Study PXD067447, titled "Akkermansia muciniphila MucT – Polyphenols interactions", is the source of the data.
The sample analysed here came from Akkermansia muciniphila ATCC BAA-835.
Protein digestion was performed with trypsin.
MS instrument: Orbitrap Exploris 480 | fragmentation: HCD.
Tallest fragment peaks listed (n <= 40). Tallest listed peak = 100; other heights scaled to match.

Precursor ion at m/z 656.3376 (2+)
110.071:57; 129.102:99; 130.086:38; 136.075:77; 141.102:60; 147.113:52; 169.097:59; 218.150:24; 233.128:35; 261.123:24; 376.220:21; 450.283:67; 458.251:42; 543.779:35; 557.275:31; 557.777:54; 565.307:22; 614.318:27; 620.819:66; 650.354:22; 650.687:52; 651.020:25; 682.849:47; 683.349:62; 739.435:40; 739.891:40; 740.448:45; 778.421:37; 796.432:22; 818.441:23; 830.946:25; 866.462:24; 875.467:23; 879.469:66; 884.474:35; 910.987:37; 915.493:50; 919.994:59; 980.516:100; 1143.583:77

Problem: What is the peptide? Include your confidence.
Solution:
1) APYTTNVDFRK: 0.99

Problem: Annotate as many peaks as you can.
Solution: 147.113 = y1, 450.283 = y3, 565.307 = y4, 778.421 = y6, 879.469 = y7, 980.516 = y8, 1143.583 = y9, 620.819 = y10++, 169.097 = b2, 129.102 = y1-H2O, 130.086 = y1-NH3, 141.102 = a2, 233.128 = int PY-CO, 261.123 = int PY, 136.075 = imm. Y

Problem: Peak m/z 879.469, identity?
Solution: That peak, m/z 879.469, is y7: the last 7 residues (TNVDFRK), charge 1+.

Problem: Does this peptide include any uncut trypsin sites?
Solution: Yes; the enzyme missed 1, after R10.